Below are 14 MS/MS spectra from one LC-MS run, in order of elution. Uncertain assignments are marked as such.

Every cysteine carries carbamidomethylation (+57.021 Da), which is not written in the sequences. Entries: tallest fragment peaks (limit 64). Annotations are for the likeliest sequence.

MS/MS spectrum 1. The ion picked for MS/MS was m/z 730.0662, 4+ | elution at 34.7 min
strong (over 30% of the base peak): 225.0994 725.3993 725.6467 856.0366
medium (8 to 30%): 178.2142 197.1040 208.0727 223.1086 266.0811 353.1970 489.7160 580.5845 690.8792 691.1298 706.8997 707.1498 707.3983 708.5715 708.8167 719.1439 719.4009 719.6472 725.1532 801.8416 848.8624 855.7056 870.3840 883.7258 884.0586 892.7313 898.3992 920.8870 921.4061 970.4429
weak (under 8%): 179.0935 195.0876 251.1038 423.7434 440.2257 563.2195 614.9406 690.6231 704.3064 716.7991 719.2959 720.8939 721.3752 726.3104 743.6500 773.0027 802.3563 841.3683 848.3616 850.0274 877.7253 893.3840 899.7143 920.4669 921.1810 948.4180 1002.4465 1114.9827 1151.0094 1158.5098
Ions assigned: y2 +CS = 266.08 | y5 +PAE = 563.22 | y13²⁺ = 708.82 | y15²⁺ +EG = 801.84 | y16²⁺ +H = 870.38 | y16³⁺ = 580.58 | y17²⁺ +T = 920.89 | y18²⁺ +V = 970.44 | y23³⁺ = 855.71 | y24³⁺ +K = 898.40 | b2 +SH = 225.10 | b3 +K = 353.20 | b4 +S = 440.23 | b8²⁺ = 489.72 | a2 = 197.10 | y23³⁺ M+1 = 856.04
First choice: SHKSYSCQVTHEGSTVEKTVAPAECS + a calcium ion in place of two protons (+37.947 Da) (site open)
Confidence: 40%
Neutral mass: 2916.236 Da

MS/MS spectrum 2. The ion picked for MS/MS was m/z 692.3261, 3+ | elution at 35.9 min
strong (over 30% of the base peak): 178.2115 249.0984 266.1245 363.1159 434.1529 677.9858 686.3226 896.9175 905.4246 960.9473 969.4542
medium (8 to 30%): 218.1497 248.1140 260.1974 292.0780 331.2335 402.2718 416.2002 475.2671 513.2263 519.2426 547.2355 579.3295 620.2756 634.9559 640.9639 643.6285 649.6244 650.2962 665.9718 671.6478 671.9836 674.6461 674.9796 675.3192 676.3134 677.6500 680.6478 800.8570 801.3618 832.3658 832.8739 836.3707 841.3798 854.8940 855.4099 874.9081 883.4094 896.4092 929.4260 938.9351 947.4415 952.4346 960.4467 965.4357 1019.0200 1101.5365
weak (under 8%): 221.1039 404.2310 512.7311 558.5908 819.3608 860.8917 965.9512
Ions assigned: y2 +AK = 218.15 | y3 +W = 404.23 | y4 +A = 475.27 | y9²⁺ = 512.73 | y15²⁺ = 854.89 | y16²⁺ +T = 905.42 | y17²⁺ +Q = 969.45 | b2 +HQ = 266.12 | b5 +TVL = 579.33 | b14²⁺ = 800.86 | b15²⁺ +A = 836.37 | b16²⁺ +W = 929.43 | y16-H2O²⁺ = 896.41 | y16-NH3²⁺ = 896.92 | y17-H2O²⁺ = 960.45 | y17-NH3²⁺ = 960.95 | b2-H2O = 248.11 | b2-NH3 = 249.10 | p-H2O³⁺ = 686.32 | b14²⁺ M+1 = 801.36
First choice: HQTVLQNTEGKNPDAWAK + a calcium ion in place of two protons (+37.947 Da) (site open)
Confidence: 40%
Neutral mass: 2073.956 Da

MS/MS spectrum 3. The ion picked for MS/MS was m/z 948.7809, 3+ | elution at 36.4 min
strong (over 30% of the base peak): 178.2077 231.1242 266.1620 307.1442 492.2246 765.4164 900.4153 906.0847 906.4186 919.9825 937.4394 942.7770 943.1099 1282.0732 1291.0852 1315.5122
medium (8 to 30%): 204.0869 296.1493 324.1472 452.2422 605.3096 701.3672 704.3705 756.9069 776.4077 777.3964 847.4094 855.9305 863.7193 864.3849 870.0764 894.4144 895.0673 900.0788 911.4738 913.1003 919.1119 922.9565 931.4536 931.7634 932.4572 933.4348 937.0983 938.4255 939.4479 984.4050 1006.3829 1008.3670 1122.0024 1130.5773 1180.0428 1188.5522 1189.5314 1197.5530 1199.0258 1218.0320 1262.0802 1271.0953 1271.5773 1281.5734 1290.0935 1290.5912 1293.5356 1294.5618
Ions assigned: y2 +CK = 307.14 | y4 +GQ = 492.22 | y5 +I = 605.31 | y6 +V = 704.37 | y13²⁺ = 765.42 | y16²⁺ +PPD = 919.98 | y21²⁺ = 1290.09 | y22³⁺ +H = 906.08 | b2 +KH = 266.16 | b3 +W = 452.24 | b7 = 1006.38 | b10 +PPD = 1315.51 | y13-NH3²⁺ = 756.91 | y16-NH3²⁺ = 911.47 | y21-NH3²⁺ = 1281.57 | p-H2O³⁺ = 942.78 | p-NH3³⁺ = 943.11 | int HW-CO = 296.15 | int HW = 324.15 | y22³⁺ M+1 = 906.42 | y21-NH3²⁺ M+1 = 1282.07 | y21²⁺ M+1 = 1290.59 | y21²⁺ M+2 = 1291.09
First choice: KHWNECEPPDSRRPSEIVIGQCK, carrying a sodium ion in place of a proton (+21.982 Da) at an undetermined site
Confidence: 40%
Neutral mass: 2843.321 Da

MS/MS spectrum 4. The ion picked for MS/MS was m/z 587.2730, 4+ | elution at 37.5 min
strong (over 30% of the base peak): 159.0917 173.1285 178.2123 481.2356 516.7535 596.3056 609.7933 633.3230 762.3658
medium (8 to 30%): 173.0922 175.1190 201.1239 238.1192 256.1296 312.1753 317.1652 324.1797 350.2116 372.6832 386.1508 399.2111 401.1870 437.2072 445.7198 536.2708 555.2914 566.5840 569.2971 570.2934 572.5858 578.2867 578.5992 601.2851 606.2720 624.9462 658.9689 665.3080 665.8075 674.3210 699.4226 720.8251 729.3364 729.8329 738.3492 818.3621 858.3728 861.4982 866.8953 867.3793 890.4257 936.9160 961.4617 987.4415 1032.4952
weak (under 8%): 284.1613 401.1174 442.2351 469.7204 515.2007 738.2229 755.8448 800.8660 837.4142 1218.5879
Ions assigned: y1 +R = 175.12 | y2 +H = 312.18 | y3 +S = 399.21 | y4 +H = 536.27 | y5 +P = 633.32 | y5²⁺ = 317.17 | y6 +E = 762.37 | y7 +Q = 890.43 | y7²⁺ = 445.72 | y8 +A = 961.46 | y8²⁺ = 481.24 | y9 +A = 1032.50 | y9²⁺ = 516.75 | y10 +W = 1218.59 | y10²⁺ = 609.79 | y11²⁺ +E = 674.32 | y12²⁺ +Q = 738.35 | y13²⁺ +C = 818.36 | y14²⁺ +P = 866.90 | y16²⁺ +GT(-18.01) = 936.92 | y16³⁺ = 624.95 | y17²⁺ +T = 987.44 | b2 +AT = 173.09 | y6-H2O²⁺ = 372.68 | y7-NH3²⁺ = 437.21 | y10-NH3²⁺ = 601.29 | y11-H2O²⁺ = 665.31 | y11-NH3²⁺ = 665.81 | y12-H2O²⁺ = 729.34 | y12-NH3²⁺ = 729.83 | y14-NH3²⁺ = 858.37 | b3-H2O = 256.13 | b7-H2O = 596.31 | int TV-CO = 173.13 | int TV = 201.12 | int GT(-18.01)P = 238.12 | int PCQ = 386.15 | imm(W) = 159.09
First choice: ATTVTGT(-18.01)PCQEWAAQEPHSHR
Confidence: 75%
Next best: ATTVT(-18.01)GTPCQEWAAQEPHSHR, probability 10%; ATT(-18.01)VTGTPCQEWAAQEPHSHR, probability 5%
Neutral mass: 2345.063 Da

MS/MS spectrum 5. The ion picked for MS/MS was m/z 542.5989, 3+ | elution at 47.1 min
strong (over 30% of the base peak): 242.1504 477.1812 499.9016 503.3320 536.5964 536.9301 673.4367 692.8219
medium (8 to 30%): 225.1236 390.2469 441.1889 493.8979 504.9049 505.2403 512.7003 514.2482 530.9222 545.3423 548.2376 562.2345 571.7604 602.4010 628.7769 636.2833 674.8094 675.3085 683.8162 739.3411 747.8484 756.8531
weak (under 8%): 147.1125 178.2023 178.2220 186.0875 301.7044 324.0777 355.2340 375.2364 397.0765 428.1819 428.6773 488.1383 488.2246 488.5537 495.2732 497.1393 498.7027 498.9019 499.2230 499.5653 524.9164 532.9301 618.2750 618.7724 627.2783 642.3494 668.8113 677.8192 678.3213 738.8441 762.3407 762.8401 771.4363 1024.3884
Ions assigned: y1 +K = 147.11 | y3 +SR = 390.25 | y4 +L = 503.33 | y5 +V = 602.40 | y5²⁺ = 301.70 | y6 +A = 673.44 | y10²⁺ = 514.25 | y11²⁺ +D = 571.76 | y12²⁺ +E = 636.28 | y13²⁺ +I = 692.82 | y14²⁺ +Q = 756.85 | y14³⁺ = 504.90 | b2 +IQ = 242.15 | b3 +I = 355.23 | b10 = 1024.39 | y10-H2O²⁺ = 505.24 | y12-H2O²⁺ = 627.28 | y13-H2O²⁺ = 683.82 | y14-H2O²⁺ = 747.85 | b2-NH3 = 225.12 | p-H2O³⁺ = 536.60 | p-NH3³⁺ = 536.93
First choice: IQIEDGSGDAVLSRK plus a calcium ion in place of two protons (+37.947 Da), site not determined
Confidence: 90%
Neutral mass: 1624.775 Da

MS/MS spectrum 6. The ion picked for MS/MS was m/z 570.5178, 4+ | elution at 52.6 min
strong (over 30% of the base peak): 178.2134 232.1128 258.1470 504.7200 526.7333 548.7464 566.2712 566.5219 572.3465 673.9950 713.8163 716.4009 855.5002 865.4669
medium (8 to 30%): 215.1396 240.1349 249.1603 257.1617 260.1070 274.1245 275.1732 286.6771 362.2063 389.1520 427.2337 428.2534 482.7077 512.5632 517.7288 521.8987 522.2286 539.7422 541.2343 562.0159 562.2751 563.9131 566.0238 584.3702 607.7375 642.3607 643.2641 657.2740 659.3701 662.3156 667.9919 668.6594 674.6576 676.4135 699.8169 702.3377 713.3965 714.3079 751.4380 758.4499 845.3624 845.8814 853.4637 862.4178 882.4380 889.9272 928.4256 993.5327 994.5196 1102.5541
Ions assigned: y2 +QK = 275.17 | y3 +S = 362.21 | y5 +PI = 572.35 | y5²⁺ = 286.68 | y6 +S = 659.37 | y7 +G = 716.40 | y8 +H = 853.46 | y8²⁺ = 427.23 | y18³⁺ = 674.00 | b2 +CV = 260.11 | b3 +E = 389.15 | b10²⁺ = 607.74 | b11²⁺ +V = 657.27 | b12²⁺ +I = 713.82 | b13³⁺ +H = 521.90 | y2-H2O = 257.16 | y2-NH3 = 258.15 | y6-NH3 = 642.36 | b15-H2O²⁺ = 845.36 | a2 = 232.11 | p-H2O⁴⁺ = 566.02 | p-NH3⁴⁺ = 566.27 | b13³⁺ M+1 = 522.23 | p-NH3⁴⁺ M+1 = 566.52
First choice: CVEISCKSPDVIHGSPISQK and a calcium ion in place of two protons (+37.947 Da), position not fixed by the fragments
Confidence: 90%
Neutral mass: 2278.042 Da

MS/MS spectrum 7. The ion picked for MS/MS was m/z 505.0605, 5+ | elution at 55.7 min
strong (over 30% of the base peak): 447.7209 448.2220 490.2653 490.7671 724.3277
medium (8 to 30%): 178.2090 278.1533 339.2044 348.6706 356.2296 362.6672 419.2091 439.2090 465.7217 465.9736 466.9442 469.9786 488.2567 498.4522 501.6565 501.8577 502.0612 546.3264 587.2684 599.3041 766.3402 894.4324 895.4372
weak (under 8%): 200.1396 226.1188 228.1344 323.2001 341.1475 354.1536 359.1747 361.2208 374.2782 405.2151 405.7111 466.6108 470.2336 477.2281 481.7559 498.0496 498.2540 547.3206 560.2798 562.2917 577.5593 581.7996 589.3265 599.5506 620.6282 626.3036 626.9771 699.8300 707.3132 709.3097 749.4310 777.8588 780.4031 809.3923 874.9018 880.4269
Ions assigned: y3 +KVK = 374.28 | y5 +GD = 546.33 | y6²⁺ +V = 323.20 | y10²⁺ = 560.28 | y16³⁺ = 562.29 | b2 +KA = 200.14 | b5 +EEE = 587.27 | b6 +H = 724.33 | b6²⁺ = 362.67 | b7²⁺ +L = 419.21 | b8 +G = 894.43 | b8²⁺ = 447.72 | b17³⁺ = 626.30 | b6-NH3²⁺ = 354.15 | b8-NH3²⁺ = 439.21 | p-NH3⁵⁺ = 501.66 | int PQL = 339.20 | b8²⁺ M+1 = 448.22 | p-NH3⁵⁺ M+1 = 501.86 | p-NH3⁵⁺ M+2 = 502.06
First choice: KAEEEHLGILGPQLHADVGDKVK with a calcium ion in place of two protons (+37.947 Da) (unlocalised)
Confidence: 40%
Neutral mass: 2520.266 Da

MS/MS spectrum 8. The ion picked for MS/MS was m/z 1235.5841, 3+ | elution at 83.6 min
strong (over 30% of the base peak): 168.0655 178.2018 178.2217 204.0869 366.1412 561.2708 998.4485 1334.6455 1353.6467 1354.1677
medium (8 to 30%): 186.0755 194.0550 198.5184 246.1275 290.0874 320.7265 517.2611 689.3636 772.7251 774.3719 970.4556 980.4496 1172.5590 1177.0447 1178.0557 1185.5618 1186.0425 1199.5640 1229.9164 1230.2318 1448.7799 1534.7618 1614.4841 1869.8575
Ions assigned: y5 = 561.27 | y6 +K = 689.36 | y12 = 1334.65 | y14 +SL = 1534.76 | y24²⁺ = 1353.65 | b6 = 774.37 | b8 +SH = 998.45 | b20²⁺ = 1185.56 | b8-H2O = 980.45 | b20-NH3²⁺ = 1177.04 | a2 = 246.13 | a8 = 970.46
First choice: CLGEKWSHPPSCIKTDCLSLPSFENAKPMGEK at M+1
Confidence: 60%
Neutral mass: 3703.730 Da (M+1 peak)

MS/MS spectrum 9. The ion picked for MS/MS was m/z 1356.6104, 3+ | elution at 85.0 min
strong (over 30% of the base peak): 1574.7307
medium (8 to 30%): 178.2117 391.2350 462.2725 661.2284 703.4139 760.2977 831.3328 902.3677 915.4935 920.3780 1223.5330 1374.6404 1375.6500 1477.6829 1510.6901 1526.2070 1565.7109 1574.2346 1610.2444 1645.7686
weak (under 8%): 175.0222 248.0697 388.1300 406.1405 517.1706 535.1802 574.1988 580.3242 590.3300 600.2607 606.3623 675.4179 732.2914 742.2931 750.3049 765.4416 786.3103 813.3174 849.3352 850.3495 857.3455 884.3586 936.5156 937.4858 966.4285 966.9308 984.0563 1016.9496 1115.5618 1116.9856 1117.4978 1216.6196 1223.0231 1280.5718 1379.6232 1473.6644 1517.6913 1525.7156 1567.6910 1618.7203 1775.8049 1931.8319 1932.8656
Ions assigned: y5 = 580.32 | y7 +GK = 765.44 | y9 +GN = 936.52 | y12 +CMF = 1374.64 | y14 +ED = 1618.72 | y17 +PSE = 1931.83 | y17²⁺ = 966.43 | y18²⁺ +T = 1016.95 | y20²⁺ +AE = 1116.99 | y22²⁺ +PD = 1223.02 | y25²⁺ +AQ(+0.98)L = 1379.62 | y27²⁺ +PV = 1477.68 | y28²⁺ +P = 1526.21 | y29²⁺ +P = 1574.73 | y30²⁺ +A = 1610.24 | y31²⁺ +A = 1645.77 | b2 +CS = 248.07 | b4 +GT = 406.14 | b5 +E = 535.18 | b9 = 849.34 | b10 +A = 920.38 | b16 = 1510.69 | b37²⁺ = 1932.87 | y28-NH3²⁺ = 1517.69 | y29-H2O²⁺ = 1565.71 | b4-H2O = 388.13 | b5-H2O = 517.17 | b6-H2O = 574.20 | b7-H2O = 661.23 | b8-H2O = 760.30 | b9-H2O = 831.33 | b10-H2O = 902.37 | int PPPV = 391.24 | int PPPVA = 462.27 | y17²⁺ M+1 = 966.93 | y22²⁺ M+1 = 1223.53 | y12 M+1 = 1375.65
First choice: CSGTEGSVAAPPPVAQ(+0.98)LPDAETPSEEDCMFGNGKGYRGK
Confidence: 95%
Chemical formula: C170H263N47O63S3; Theoretical neutral mass: 4066.7983 Da; Precursor mass error: +2.7 ppm; Neutral mass: 4066.809 Da

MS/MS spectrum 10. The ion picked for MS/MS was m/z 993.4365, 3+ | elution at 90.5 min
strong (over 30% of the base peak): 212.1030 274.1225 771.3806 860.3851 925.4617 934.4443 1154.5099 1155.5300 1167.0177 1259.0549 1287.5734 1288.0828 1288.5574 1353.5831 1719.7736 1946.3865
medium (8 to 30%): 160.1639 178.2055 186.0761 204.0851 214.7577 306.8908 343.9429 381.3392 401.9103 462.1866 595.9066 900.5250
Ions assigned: y7 = 771.38 | y8 +Y = 934.44 | y15 = 1719.77 | y15²⁺ = 860.39 | y20²⁺ = 1167.02 | y22²⁺ +PS = 1259.05 | y23²⁺ +G = 1287.57 | b2 +LC = 274.12 | b4 +MG = 462.19 | int PN = 212.10 | y23²⁺ M+1 = 1288.08
First choice: LCMGPSPNLCEPN(-17.03)NKEGYYGYTGAFR
Confidence: 20%
Next best: LCMGPSPNLCEPNN(-17.03)KEGYYGYTGAFR, probability 20%
Neutral mass: 2977.288 Da

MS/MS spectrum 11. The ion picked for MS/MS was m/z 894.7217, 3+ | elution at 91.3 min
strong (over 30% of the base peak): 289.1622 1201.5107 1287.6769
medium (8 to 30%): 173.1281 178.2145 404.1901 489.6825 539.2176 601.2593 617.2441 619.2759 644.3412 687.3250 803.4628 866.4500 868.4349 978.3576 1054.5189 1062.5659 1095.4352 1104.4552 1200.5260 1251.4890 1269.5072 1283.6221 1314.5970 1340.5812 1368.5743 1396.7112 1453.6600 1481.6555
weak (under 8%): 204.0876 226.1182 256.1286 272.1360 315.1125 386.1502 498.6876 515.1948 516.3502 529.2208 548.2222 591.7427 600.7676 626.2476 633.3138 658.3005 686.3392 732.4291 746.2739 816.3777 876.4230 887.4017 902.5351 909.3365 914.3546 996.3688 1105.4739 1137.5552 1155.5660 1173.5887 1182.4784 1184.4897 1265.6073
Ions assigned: y2 +NR = 289.16 | y3 +N(+0.98) = 404.19 | y5 +PW = 687.33 | y7 +AE = 887.40 | y9 +GC = 1104.46 | y10 +P = 1201.51 | y10²⁺ = 601.26 | y11 +L = 1314.60 | b2 +RD = 272.14 | b4 +PC = 529.22 | b6 +GC = 746.27 | b7 +Y = 909.34 | b8 +S = 996.37 | b8²⁺ = 498.69 | b9 +V = 1095.44 | b9²⁺ = 548.22 | b10 +S = 1182.48 | b10²⁺ = 591.74 | b11 +S = 1269.51 | b12 +V = 1368.57 | b13 +L = 1481.66 | y10-NH3 = 1184.49 | b8-H2O = 978.36 | b8-H2O²⁺ = 489.68 | b9-H2O²⁺ = 539.22 | b11-H2O = 1251.49 | b11-H2O²⁺ = 626.25 | a12 = 1340.58 | a13 = 1453.66 | int PCG = 315.11 | int PGCA = 386.15 | int PGCAE = 515.19
First choice: RDPCGCYSVSSVLPGCAEPWN(+0.98)NR
Confidence: 98%
Chemical formula: C111H168N34O38S3; Theoretical neutral mass: 2681.1421 Da; Precursor mass error: +0.4 ppm; Neutral mass: 2681.143 Da

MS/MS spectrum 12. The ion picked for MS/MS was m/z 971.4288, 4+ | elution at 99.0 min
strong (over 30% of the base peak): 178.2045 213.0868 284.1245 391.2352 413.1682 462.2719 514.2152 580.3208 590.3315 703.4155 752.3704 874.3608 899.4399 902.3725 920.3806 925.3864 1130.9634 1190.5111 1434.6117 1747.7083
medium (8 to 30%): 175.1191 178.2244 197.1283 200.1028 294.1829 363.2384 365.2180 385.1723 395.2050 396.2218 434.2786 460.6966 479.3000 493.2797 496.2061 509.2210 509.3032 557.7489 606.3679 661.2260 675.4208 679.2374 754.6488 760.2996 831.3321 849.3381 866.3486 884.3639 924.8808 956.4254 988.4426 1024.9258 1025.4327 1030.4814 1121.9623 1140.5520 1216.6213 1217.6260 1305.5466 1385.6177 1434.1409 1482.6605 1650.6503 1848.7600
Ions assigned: y1 +R = 175.12 | y3 +GY = 395.21 | y5 +GK = 580.32 | y7 +GN(+0.98) = 752.37 | y8 +F = 899.44 | y9 +M = 1030.48 | y10 +C = 1190.51 | y11 +D = 1305.55 | y14 +SEE = 1650.65 | y15 +P = 1747.71 | y15²⁺ = 874.36 | y16 +T = 1848.76 | y16²⁺ = 924.88 | y18²⁺ +AE = 1024.93 | y20²⁺ +PD = 1130.96 | y27³⁺ = 988.44 | b7 = 679.24 | b9 +VA = 849.34 | b10 +A = 920.38 | y20-H2O²⁺ = 1121.96 | b7-H2O = 661.23 | b8-H2O = 760.30 | b9-H2O = 831.33 | b10-H2O = 902.37 | int PV = 197.13 | int AQ = 200.10 | int PD = 213.09 | int PDA = 284.12 | int PPV = 294.18 | int PPVA = 365.22 | int PPPV = 391.24 | int PDAE = 413.17 | int PPPVA = 462.27 | int PPVAQ = 493.28 | int PDAET = 514.22 | int PPPVAQ = 590.33 | y16²⁺ M+1 = 925.39 | y18²⁺ M+1 = 1025.43
First choice: CSGTEGSVAAPPPVAQLPDAETPSEEDCMFGN(+0.98)GKGYR
Confidence: 90%
Chemical formula: C162H248N44O61S3; Theoretical neutral mass: 3881.6819 Da; Precursor mass error: +1.1 ppm; Neutral mass: 3881.686 Da

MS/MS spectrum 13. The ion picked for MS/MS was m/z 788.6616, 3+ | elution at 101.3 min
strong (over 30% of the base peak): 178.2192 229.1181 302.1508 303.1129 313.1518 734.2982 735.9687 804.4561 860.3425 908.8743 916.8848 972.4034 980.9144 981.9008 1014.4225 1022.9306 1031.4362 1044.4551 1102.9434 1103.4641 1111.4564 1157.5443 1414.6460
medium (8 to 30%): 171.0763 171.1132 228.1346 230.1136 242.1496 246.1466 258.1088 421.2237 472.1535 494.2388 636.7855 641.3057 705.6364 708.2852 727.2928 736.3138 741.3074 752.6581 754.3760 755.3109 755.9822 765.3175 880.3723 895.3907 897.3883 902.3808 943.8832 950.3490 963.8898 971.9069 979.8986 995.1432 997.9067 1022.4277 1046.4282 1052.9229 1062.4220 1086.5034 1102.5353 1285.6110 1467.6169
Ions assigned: nothing assigned
First choice: unassigned
Neutral mass: 2362.963 Da

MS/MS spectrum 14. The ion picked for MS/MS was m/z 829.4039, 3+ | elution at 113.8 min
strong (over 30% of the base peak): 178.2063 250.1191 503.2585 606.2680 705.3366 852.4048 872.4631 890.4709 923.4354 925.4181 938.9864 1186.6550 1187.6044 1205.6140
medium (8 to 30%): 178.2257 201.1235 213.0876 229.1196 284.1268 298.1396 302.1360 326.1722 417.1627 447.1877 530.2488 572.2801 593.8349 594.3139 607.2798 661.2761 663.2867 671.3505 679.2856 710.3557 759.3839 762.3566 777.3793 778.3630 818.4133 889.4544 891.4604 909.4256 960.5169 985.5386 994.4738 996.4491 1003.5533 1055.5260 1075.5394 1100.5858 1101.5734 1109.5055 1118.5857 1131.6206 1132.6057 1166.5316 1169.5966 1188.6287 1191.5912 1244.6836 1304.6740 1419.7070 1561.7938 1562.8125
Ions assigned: nothing assigned
First choice: no reliable match
Neutral mass: 2485.190 Da

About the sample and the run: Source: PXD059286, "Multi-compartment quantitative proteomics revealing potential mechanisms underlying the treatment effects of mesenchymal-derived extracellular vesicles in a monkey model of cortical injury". The material is from Macaca mulatta. The sample: material: depleted plasma; health: cortical injury of primary motor cortex; time: 14 days after injury (before second infusion). Digestion was done with trypsin. Fragment spectra were generated by HCD and measured on Orbitrap Fusion Lumos.